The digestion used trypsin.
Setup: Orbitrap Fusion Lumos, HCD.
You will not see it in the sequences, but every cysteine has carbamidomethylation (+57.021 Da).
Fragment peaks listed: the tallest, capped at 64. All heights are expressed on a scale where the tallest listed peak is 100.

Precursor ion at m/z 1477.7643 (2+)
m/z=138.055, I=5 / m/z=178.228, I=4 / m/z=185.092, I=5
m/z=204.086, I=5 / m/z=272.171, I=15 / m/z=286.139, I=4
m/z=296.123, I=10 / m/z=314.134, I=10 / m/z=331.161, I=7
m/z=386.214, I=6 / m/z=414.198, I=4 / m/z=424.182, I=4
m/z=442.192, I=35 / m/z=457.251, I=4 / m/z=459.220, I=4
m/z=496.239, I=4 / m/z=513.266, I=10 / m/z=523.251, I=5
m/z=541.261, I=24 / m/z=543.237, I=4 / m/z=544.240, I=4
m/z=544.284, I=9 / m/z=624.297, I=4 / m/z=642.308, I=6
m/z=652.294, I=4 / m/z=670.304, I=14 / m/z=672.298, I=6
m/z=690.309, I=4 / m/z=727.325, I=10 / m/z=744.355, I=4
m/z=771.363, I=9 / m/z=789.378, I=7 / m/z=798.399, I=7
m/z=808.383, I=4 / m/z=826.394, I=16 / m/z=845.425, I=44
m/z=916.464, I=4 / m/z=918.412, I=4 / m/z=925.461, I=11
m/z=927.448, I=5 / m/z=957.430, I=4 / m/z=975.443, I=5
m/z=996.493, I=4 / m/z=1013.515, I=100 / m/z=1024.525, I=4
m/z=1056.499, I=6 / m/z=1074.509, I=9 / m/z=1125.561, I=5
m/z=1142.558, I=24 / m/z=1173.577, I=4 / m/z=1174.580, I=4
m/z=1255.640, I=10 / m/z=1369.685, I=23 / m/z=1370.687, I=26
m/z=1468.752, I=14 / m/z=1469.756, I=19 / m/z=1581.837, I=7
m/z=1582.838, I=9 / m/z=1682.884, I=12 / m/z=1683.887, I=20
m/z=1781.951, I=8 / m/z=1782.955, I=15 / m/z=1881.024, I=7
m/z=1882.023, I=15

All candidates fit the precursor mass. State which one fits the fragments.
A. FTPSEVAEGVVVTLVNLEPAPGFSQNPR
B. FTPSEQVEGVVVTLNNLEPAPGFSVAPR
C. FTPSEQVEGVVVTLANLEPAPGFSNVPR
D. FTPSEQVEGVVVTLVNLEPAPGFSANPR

The answer is D.

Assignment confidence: 99%
Peaks accounted for:
| m/z | ion |
|---|---|
| 272.17 | y2 |
| 386.21 | y3 |
| 457.25 | y4 |
| 544.28 | y5 |
| 845.43 | y8 |
| 916.46 | y9 |
| 1013.52 | y10 |
| 1142.56 | y11 |
| 1255.64 | y12 |
| 1369.69 | y13 |
| 1468.75 | y14 |
| 1581.84 | y15 |
| 1682.88 | y16 |
| 1781.95 | y17 |
| 1881.02 | y18 |
| 690.31 | b6 |
| 789.38 | b7 |
| 918.41 | b8 |
| 975.44 | b9 |
| 1074.51 | b10 |
| 1173.58 | b11 |
| 996.49 | y10-NH3 |
| 544.24 | b5-H2O |
| 672.30 | b6-H2O |
| 771.36 | b7-H2O |
| 957.43 | b9-H2O |
| 1056.50 | b10-H2O |
| 1469.76 | b14-NH3 |
| 185.09 | PS internal |
| 286.14 | TPS internal |
| 296.12 | PSE-H2O internal |
| 314.13 | PSE internal |
| 414.20 | QVEG internal |
| 442.19 | PSEQ internal |
| 541.26 | PSEQV internal |
| 670.30 | PSEQVE internal |
| 1174.58 | b11 13C |
| 1370.69 | y13 13C |
| 1582.84 | y15 13C |
| 1683.89 | y16 13C |
| 1782.96 | y17 13C |
| 1882.02 | y18 13C |